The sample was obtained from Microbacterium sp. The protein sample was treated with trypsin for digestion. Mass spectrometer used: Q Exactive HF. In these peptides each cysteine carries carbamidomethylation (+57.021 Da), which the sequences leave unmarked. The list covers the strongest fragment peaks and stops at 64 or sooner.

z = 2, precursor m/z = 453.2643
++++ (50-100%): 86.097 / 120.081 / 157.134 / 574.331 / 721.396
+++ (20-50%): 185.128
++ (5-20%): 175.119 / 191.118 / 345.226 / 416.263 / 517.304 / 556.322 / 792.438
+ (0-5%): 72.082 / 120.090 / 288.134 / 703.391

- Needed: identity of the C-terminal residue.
  Arginine [R].

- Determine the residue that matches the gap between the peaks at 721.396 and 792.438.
  Taking the difference yields 71.042, in agreement with alanine (A), residue mass 71.037.

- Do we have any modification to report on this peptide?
  None.

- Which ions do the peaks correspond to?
  86.097: L/I immonium; 120.081: F immonium; 157.134: a2; 175.119: y1; 185.128: b2; 345.226: y3; 416.263: y4; 517.304: y5; 556.322: y6-H2O; 574.331: y6; 703.391: y7-H2O; 721.396: y7; 792.438: y8

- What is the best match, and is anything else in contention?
  1) LAFGTAGLR (confidence 0.99)

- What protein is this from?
  Phosphomannomutase (DC432_00335, A0A2T7WXK1, Microbacterium testaceum), residues 50 to 58 (shared; other genes: 6).

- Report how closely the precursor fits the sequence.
  The m/z calculates to 453.2638, so the error is +1.1 ppm.

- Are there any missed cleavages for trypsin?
  Zero missed sites.